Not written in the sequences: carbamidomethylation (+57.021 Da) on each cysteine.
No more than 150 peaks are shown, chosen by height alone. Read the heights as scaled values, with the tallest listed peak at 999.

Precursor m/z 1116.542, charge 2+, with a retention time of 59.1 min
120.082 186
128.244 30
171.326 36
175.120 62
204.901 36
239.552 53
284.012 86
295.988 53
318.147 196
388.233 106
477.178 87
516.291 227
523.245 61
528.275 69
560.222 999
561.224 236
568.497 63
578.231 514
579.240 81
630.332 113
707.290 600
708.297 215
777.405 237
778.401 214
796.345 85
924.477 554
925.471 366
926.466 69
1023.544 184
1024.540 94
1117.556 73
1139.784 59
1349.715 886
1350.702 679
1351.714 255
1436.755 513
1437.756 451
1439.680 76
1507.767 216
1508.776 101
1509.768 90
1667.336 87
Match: (pyro)-QMSFTFASPTQVFFNGANVR [secure, 99%]
Modifications: cyclisation to pyroglutamate on the N-terminus | Chemical formula: C102H146N26O29S | Bond coverage: 12 of 19 | Source protein: ATP synthase F(1) complex subunit delta, mitochondrial (ATP5F1D, P30049) | Position in protein: 37-56 | Species: Homo sapiens
Assignments:
m/z 120.08: imm F
m/z 175.12: y_1+
m/z 388.23: y_3+
m/z 477.18: b_4+
m/z 516.29: y_5+
m/z 560.22: b_5-H2O+
m/z 561.22: b_5-H2O+ M+1
m/z 578.23: b_5+
m/z 579.24: b_5+ M+1
m/z 630.33: y_6+
m/z 707.29: b_6-H2O+
m/z 708.30: b_6-H2O+ M+1
m/z 777.41: y_7+
m/z 778.40: y_7+ M+1
m/z 796.35: b_7+
m/z 924.48: y_8+
m/z 1023.54: y_9+
m/z 1024.54: y_9+ M+1
m/z 1349.72: y_12+
m/z 1436.76: y_13+
m/z 1437.76: y_13+ M+1
m/z 1507.77: y_14+
m/z 1508.78: y_14+ M+1
m/z 1509.77: y_14+ M+2

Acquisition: Origin (species): Homo sapiens. Fragmentation | HCD.